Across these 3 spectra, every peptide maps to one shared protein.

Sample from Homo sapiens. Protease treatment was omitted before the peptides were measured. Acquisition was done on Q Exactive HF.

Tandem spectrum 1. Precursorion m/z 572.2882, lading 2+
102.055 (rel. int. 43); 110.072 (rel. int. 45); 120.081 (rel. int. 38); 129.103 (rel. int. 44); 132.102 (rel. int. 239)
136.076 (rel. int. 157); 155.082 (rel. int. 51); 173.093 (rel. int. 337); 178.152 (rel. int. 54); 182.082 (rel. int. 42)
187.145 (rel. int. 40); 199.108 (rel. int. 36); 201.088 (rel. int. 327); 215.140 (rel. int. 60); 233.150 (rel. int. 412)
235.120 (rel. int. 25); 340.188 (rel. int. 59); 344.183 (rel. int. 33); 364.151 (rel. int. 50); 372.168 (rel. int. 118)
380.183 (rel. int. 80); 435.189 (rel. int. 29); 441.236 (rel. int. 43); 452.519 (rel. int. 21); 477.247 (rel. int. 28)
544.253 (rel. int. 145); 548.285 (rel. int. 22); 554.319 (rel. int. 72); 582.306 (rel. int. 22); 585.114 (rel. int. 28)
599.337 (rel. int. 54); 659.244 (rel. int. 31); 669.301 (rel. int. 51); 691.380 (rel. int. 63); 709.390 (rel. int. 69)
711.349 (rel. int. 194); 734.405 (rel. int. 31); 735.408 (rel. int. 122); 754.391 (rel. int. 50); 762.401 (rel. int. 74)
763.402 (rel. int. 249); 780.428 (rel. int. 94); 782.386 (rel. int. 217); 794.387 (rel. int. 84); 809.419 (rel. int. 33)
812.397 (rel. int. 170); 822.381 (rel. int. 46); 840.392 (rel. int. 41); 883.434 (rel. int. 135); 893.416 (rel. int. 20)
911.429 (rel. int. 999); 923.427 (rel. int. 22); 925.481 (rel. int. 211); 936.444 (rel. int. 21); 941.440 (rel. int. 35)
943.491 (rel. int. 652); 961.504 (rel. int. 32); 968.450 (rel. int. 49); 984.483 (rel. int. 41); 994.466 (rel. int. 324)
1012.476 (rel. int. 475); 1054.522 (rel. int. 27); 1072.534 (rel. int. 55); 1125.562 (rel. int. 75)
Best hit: AEYAHPLETL
Confidence in the match: 0.99
Fragment assignments:
102.055 (rel. int. 43) [immonium E]; 110.072 (rel. int. 45) [immonium H]; 120.081 (rel. int. 38) [?]; 129.103 (rel. int. 44) [?]; 132.102 (rel. int. 239) [y1]
136.076 (rel. int. 157) [immonium Y]; 155.082 (rel. int. 51) [?]; 173.093 (rel. int. 337) [a2]; 178.152 (rel. int. 54) [?]; 182.082 (rel. int. 42) [?]
187.145 (rel. int. 40) [?]; 199.108 (rel. int. 36) [?]; 201.088 (rel. int. 327) [b2]; 215.140 (rel. int. 60) [y2-H2O]; 233.150 (rel. int. 412) [y2]
235.120 (rel. int. 25) [int. HP]; 340.188 (rel. int. 59) [int. PLE]; 344.183 (rel. int. 33) [y3-H2O]; 364.151 (rel. int. 50) [b3]; 372.168 (rel. int. 118) [int. YAH]
380.183 (rel. int. 80) [?]; 435.189 (rel. int. 29) [b4]; 441.236 (rel. int. 43) [int. PLET]; 452.519 (rel. int. 21) [?]; 477.247 (rel. int. 28) [int. HPLE]
544.253 (rel. int. 145) [?]; 548.285 (rel. int. 22) [?]; 554.319 (rel. int. 72) [y5-H2O]; 582.306 (rel. int. 22) [?]; 585.114 (rel. int. 28) [?]
599.337 (rel. int. 54) [?]; 659.244 (rel. int. 31) [?]; 669.301 (rel. int. 51) [b6]; 691.380 (rel. int. 63) [y6-H2O]; 709.390 (rel. int. 69) [y6]
711.349 (rel. int. 194) [?]; 734.405 (rel. int. 31) [?]; 735.408 (rel. int. 122) [?]; 754.391 (rel. int. 50) [a7]; 762.401 (rel. int. 74) [?]
763.402 (rel. int. 249) [?]; 780.428 (rel. int. 94) [y7]; 782.386 (rel. int. 217) [b7]; 794.387 (rel. int. 84) [?]; 809.419 (rel. int. 33) [?]
812.397 (rel. int. 170) [?]; 822.381 (rel. int. 46) [?]; 840.392 (rel. int. 41) [?]; 883.434 (rel. int. 135) [a8]; 893.416 (rel. int. 20) [b8-H2O]
911.429 (rel. int. 999) [b8]; 923.427 (rel. int. 22) [?]; 925.481 (rel. int. 211) [y8-H2O]; 936.444 (rel. int. 21) [?]; 941.440 (rel. int. 35) [?]
943.491 (rel. int. 652) [y8]; 961.504 (rel. int. 32) [?]; 968.450 (rel. int. 49) [?]; 984.483 (rel. int. 41) [a9]; 994.466 (rel. int. 324) [b9-H2O]
1012.476 (rel. int. 475) [b9]; 1054.522 (rel. int. 27) [y9-H2O]; 1072.534 (rel. int. 55) [y9]; 1125.562 (rel. int. 75) [?]

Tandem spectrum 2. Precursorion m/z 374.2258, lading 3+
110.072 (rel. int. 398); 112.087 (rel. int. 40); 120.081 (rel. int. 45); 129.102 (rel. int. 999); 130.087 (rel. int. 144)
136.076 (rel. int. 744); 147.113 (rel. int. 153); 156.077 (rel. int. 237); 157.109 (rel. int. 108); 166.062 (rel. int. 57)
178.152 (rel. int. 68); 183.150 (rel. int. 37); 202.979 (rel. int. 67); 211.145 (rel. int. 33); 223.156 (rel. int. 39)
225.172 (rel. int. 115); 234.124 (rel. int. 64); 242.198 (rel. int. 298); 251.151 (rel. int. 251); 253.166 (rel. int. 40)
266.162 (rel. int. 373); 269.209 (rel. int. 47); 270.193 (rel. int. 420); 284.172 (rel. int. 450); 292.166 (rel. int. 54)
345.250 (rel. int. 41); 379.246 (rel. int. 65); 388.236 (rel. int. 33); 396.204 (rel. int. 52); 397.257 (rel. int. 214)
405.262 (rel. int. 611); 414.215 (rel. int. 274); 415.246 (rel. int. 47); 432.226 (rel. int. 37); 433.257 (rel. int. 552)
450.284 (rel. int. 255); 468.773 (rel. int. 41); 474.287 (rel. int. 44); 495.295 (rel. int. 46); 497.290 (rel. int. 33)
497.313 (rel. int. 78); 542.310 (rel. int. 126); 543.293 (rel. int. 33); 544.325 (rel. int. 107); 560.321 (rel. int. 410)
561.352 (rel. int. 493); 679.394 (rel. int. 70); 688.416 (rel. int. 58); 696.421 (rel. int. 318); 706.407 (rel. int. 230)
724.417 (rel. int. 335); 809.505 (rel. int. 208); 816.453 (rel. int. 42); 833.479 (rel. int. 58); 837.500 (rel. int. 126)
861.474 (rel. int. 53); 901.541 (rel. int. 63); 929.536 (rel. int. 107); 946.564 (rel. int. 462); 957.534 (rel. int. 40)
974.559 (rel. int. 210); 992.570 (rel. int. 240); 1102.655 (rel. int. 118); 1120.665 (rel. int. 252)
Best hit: RIYKYIHK
Confidence in the match: 0.99
Fragment assignments:
110.072 (rel. int. 398) [immonium H]; 112.087 (rel. int. 40) [immonium R-NH3]; 120.081 (rel. int. 45) [?]; 129.102 (rel. int. 999) [y1-H2O]; 130.087 (rel. int. 144) [y1-NH3]
136.076 (rel. int. 744) [immonium Y]; 147.113 (rel. int. 153) [y1]; 156.077 (rel. int. 237) [?]; 157.109 (rel. int. 108) [?]; 166.062 (rel. int. 57) [?]
178.152 (rel. int. 68) [?]; 183.150 (rel. int. 37) [?]; 202.979 (rel. int. 67) [?]; 211.145 (rel. int. 33) [?]; 223.156 (rel. int. 39) [int. IH-CO]
225.172 (rel. int. 115) [?]; 234.124 (rel. int. 64) [?]; 242.198 (rel. int. 298) [a2]; 251.151 (rel. int. 251) [int. IH]; 253.166 (rel. int. 40) [b2-NH3]
266.162 (rel. int. 373) [y2-H2O]; 269.209 (rel. int. 47) [?]; 270.193 (rel. int. 420) [b2]; 284.172 (rel. int. 450) [y2]; 292.166 (rel. int. 54) [int. YK]
345.250 (rel. int. 41) [?]; 379.246 (rel. int. 65) [y3-H2O]; 388.236 (rel. int. 33) [?]; 396.204 (rel. int. 52) [?]; 397.257 (rel. int. 214) [y3]
405.262 (rel. int. 611) [a3]; 414.215 (rel. int. 274) [int. YIH]; 415.246 (rel. int. 47) [b3-H2O]; 432.226 (rel. int. 37) [?]; 433.257 (rel. int. 552) [b3]
450.284 (rel. int. 255) [?]; 468.773 (rel. int. 41) [?]; 474.287 (rel. int. 44) [?]; 495.295 (rel. int. 46) [?]; 497.290 (rel. int. 33) [?]
497.313 (rel. int. 78) [?]; 542.310 (rel. int. 126) [y4-H2O]; 543.293 (rel. int. 33) [y4-NH3]; 544.325 (rel. int. 107) [b4-NH3]; 560.321 (rel. int. 410) [y4]
561.352 (rel. int. 493) [b4]; 679.394 (rel. int. 70) [?]; 688.416 (rel. int. 58) [y5]; 696.421 (rel. int. 318) [a5]; 706.407 (rel. int. 230) [b5-H2O]
724.417 (rel. int. 335) [b5]; 809.505 (rel. int. 208) [a6]; 816.453 (rel. int. 42) [?]; 833.479 (rel. int. 58) [?]; 837.500 (rel. int. 126) [b6]
861.474 (rel. int. 53) [?]; 901.541 (rel. int. 63) [?]; 929.536 (rel. int. 107) [?]; 946.564 (rel. int. 462) [a7]; 957.534 (rel. int. 40) [b7-NH3]
974.559 (rel. int. 210) [b7]; 992.570 (rel. int. 240) [?]; 1102.655 (rel. int. 118) [?]; 1120.665 (rel. int. 252) [prec]

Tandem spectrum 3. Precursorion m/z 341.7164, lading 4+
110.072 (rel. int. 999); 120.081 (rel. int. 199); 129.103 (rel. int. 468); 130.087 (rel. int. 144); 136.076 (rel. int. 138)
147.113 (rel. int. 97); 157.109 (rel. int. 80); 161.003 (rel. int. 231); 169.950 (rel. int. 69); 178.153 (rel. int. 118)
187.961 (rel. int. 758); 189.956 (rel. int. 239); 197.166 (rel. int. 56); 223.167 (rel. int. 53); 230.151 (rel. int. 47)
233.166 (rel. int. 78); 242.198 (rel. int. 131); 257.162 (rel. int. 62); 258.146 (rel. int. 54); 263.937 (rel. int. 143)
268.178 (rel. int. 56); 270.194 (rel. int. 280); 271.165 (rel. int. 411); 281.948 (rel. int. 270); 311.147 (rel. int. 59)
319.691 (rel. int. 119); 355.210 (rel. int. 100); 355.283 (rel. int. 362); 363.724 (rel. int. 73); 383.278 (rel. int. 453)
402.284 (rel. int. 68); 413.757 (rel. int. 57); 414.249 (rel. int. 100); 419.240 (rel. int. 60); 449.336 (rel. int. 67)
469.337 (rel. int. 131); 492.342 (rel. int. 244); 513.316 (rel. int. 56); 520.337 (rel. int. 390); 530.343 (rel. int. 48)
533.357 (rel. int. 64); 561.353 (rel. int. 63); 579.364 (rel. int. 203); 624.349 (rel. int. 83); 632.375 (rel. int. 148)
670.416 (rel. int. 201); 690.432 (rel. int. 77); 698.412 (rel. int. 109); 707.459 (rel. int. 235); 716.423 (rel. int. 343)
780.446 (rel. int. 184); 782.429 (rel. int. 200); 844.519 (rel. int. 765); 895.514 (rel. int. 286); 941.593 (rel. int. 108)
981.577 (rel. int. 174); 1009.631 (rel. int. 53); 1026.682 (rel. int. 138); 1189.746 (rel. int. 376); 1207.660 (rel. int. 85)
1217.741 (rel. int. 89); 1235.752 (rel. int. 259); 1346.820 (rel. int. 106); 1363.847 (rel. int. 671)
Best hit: RLLHHKRIYK
Confidence in the match: 0.99
Fragment assignments:
110.072 (rel. int. 999) [immonium H]; 120.081 (rel. int. 199) [?]; 129.103 (rel. int. 468) [y1-H2O]; 130.087 (rel. int. 144) [y1-NH3]; 136.076 (rel. int. 138) [immonium Y]
147.113 (rel. int. 97) [y1]; 157.109 (rel. int. 80) [?]; 161.003 (rel. int. 231) [?]; 169.950 (rel. int. 69) [?]; 178.153 (rel. int. 118) [?]
187.961 (rel. int. 758) [?]; 189.956 (rel. int. 239) [?]; 197.166 (rel. int. 56) [?]; 223.167 (rel. int. 53) [?]; 230.151 (rel. int. 47) [?]
233.166 (rel. int. 78) [?]; 242.198 (rel. int. 131) [a2]; 257.162 (rel. int. 62) [?]; 258.146 (rel. int. 54) [?]; 263.937 (rel. int. 143) [?]
268.178 (rel. int. 56) [?]; 270.194 (rel. int. 280) [b2]; 271.165 (rel. int. 411) [?]; 281.948 (rel. int. 270) [?]; 311.147 (rel. int. 59) [?]
319.691 (rel. int. 119) [?]; 355.210 (rel. int. 100) [?]; 355.283 (rel. int. 362) [a3]; 363.724 (rel. int. 73) [?]; 383.278 (rel. int. 453) [b3]
402.284 (rel. int. 68) [?]; 413.757 (rel. int. 57) [?]; 414.249 (rel. int. 100) [y6-NH3^2]; 419.240 (rel. int. 60) [?]; 449.336 (rel. int. 67) [?]
469.337 (rel. int. 131) [?]; 492.342 (rel. int. 244) [a4]; 513.316 (rel. int. 56) [?]; 520.337 (rel. int. 390) [b4]; 530.343 (rel. int. 48) [?]
533.357 (rel. int. 64) [?]; 561.353 (rel. int. 63) [y4-H2O]; 579.364 (rel. int. 203) [y4]; 624.349 (rel. int. 83) [?]; 632.375 (rel. int. 148) [?]
670.416 (rel. int. 201) [?]; 690.432 (rel. int. 77) [y5-NH3]; 698.412 (rel. int. 109) [?]; 707.459 (rel. int. 235) [y5]; 716.423 (rel. int. 343) [?]
780.446 (rel. int. 184) [?]; 782.429 (rel. int. 200) [?]; 844.519 (rel. int. 765) [y6]; 895.514 (rel. int. 286) [?]; 941.593 (rel. int. 108) [b7]
981.577 (rel. int. 174) [y7]; 1009.631 (rel. int. 53) [?]; 1026.682 (rel. int. 138) [?]; 1189.746 (rel. int. 376) [a9]; 1207.660 (rel. int. 85) [?]
1217.741 (rel. int. 89) [b9]; 1235.752 (rel. int. 259) [?]; 1346.820 (rel. int. 106) [?]; 1363.847 (rel. int. 671) [prec]

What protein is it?
Methylsterol monooxygenase 1 (MSMO1, Q15800).

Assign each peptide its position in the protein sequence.
RLLHHKRIYK (158-167), RIYKYIHK (164-171), AEYAHPLETL (184-193).

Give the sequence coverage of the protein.
Coverage = 24/293 residues = 8%.